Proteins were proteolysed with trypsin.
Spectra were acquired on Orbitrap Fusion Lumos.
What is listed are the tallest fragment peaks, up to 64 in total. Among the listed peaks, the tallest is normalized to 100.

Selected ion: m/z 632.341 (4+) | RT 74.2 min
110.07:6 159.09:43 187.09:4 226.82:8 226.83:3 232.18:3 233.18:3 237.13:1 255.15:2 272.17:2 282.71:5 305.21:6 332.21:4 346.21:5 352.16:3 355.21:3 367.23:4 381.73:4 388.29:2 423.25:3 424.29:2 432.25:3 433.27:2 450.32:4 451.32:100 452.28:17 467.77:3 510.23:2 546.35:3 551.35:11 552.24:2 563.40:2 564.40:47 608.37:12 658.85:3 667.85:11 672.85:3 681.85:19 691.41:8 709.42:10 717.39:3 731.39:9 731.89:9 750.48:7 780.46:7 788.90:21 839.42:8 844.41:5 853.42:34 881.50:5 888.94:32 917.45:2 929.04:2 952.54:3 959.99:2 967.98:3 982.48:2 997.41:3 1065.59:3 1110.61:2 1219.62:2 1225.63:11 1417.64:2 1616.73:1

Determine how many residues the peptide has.
18 amino acid residues.

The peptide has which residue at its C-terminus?
K, lysine.

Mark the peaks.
{"451.32": "y1", "564.40": "y2", "159.09": "Imm-W", "853.42": "b14++", "888.94": "b15++", "788.90": "b13++", "681.85": "b11++", "452.28": "b1", "608.37": "b3", "551.35": "b2", "1225.63": "b10", "709.42": "b4", "731.89": "b12++ isotope", "731.39": "b12++", "691.41": "b4-H2O", "750.48": "y3", "110.07": "Imm-H", "305.21": "intact tag", "844.41": "b14-H2O++", "881.50": "b6", "282.71": "y2++", "367.23": "y3-NH3++", "672.85": "b11-H2O++", "1065.59": "y6", "952.54": "b7", "352.16": "DHV internal", "424.29": "a1", "1110.61": "b9", "959.99": "y15++", "237.13": "HV internal"}

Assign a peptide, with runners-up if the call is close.
(+304.21)-FVGTATAGTDHVDEAWLK(+304.21)
Reliability: 99%

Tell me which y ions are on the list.
y1, y2, y3, y6 and y15.

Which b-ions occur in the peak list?
b1, b2, b3, b4, b6, b7, b9, b10, b11, b12, b13, b14 and b15.

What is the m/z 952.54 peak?
It is b7 at m/z 952.54: the first 7 residues (FVGTATA), charge 1+.

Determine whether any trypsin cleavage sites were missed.
It has none.